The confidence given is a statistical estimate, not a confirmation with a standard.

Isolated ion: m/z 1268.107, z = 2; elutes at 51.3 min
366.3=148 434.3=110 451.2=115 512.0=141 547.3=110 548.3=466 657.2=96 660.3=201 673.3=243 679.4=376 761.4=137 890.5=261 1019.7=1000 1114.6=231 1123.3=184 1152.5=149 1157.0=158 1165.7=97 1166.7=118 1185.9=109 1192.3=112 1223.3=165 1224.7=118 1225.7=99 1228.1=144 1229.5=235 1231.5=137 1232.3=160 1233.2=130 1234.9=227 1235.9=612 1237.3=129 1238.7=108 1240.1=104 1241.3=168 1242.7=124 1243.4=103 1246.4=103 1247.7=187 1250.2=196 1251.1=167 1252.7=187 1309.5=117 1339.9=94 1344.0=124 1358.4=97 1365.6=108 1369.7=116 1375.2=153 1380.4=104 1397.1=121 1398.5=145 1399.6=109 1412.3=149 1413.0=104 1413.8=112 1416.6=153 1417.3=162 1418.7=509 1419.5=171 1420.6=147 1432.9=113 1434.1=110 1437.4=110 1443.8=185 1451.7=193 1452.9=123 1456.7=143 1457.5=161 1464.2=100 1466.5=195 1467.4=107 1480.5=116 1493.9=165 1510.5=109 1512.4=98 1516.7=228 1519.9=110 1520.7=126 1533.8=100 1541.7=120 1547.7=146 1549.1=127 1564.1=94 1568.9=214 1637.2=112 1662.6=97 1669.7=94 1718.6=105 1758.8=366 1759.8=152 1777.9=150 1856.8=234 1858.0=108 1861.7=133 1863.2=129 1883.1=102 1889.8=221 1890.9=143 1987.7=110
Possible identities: {"(+304.21)-EIITEEPS(+79.97)EEEADMPK(+304.21)": 0.99}
Mods: a TMTpro tag on the N-terminus, phosphorylation on S8 and a TMTpro tag on K16
Formula: C93[13C]14H174N19[15N]4O42PS
Monoisotopic mass: 2534.1996 Da
Explained intensity: 33%
Bond coverage: 12 of 15
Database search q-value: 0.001
Protein: Nucleolar RNA helicase 2 (Ddx21, Q9JIK5)
Location: 111-126
Species: Mus musculus
Residues the ladder does not order: P7-S8, E11-D13
Annotation:
451.2,y1+
548.3,y2+
679.4,y3+
1123.3,y7+
1252.7,y8+
1516.7,y10+
434.3,b1+
547.3,b2+
660.3,b3+
761.4,b4+
890.5,b5+
1019.7,b6+
1541.7,b10+
1856.8,b13+
1987.7,b14+
1418.7,y10-H3PO4+
1547.7,y11-H3PO4+
1443.8,b10-H3PO4+
1758.8,b13-H3PO4+
1889.8,b14-H3PO4+
1759.8,b13-H3PO4+ 13C

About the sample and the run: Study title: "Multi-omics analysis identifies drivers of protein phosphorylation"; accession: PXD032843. The sample was sourced from Mus musculus. Urea lysis, reduction/alkylation, Lys-C/trypsin digestion, TMT16plex (heart, kidney) or TMT11plex (liver) labelling with pooled reference channel, Fe-NTA phosphopeptide enrichment; nanoLC on Orbitrap Eclipse/Lumos, SPS-MS3, FAIMS. The sample: strain: Collaborative Cross strains (mixed in multiplex); material: kidney; treatment: fasted 6 hours; extract: Fe-NTA phosphopeptide enrichment; multiplexed samples: male and female mice of 58 Collaborative Cross strains plus pooled reference. The peptides result from digestion with Lys-C. Fragmentation mode: CID. Fragment masses are of low resolution, good to about 0.5 m/z.